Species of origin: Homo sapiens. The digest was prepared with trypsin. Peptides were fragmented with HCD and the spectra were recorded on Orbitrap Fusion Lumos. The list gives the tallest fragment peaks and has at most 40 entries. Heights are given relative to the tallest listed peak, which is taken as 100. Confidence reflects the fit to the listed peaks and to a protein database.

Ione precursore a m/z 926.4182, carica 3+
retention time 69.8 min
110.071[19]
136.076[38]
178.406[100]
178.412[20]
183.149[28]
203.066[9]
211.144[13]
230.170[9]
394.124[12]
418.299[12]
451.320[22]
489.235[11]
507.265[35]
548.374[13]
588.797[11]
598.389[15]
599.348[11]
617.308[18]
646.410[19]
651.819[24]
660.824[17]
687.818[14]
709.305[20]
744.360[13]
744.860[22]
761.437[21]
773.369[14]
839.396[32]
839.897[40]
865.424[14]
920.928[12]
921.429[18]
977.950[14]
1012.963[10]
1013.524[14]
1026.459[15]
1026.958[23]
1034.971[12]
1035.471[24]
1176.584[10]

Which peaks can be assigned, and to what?
- immonium H, 110.071
- immonium Y, 136.076
- internal-PL-CO, 183.149
- y2-H2O, 203.066
- internal-PL, 211.144
- internal-YDD, 394.124
- b1, 418.299
- internal-PLYD, 489.235
- b6^2, 507.265
- b7^2, 588.797
- b8^2, 617.308
- b3, 646.410
- b9-H2O^2, 651.819
- b9^2, 660.824
- y6, 709.305
- b10-H2O^2, 744.860
- b4, 761.437
- b11-H2O^2, 773.369
- b12^2, 839.396
- b12^2 iso1, 839.897
- b13^2, 920.928
- b13^2 iso1, 921.429
- b14^2, 977.950
- b6, 1013.524
- b15-NH3^2, 1026.459
- b15-NH3^2 iso1, 1026.958
- b15^2, 1034.971
- b15^2 iso1, 1035.471
- b7, 1176.584

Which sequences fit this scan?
{"[TMTpro]-LLDDHDYGSWGNYNNPLYDDS": "99%"}

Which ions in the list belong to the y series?
y6.

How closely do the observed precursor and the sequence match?
theoretical_mz=926.4144; error=+4.1 ppm.

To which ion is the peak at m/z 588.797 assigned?
The annotation at m/z 588.797 is b7^2, which stands for the first 7 residues (LLDDHDY), charge 2+.

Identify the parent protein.
Prostate androgen-regulated mucin-like protein 1 (PARM1, Q6UWI2), residues 290 to 310.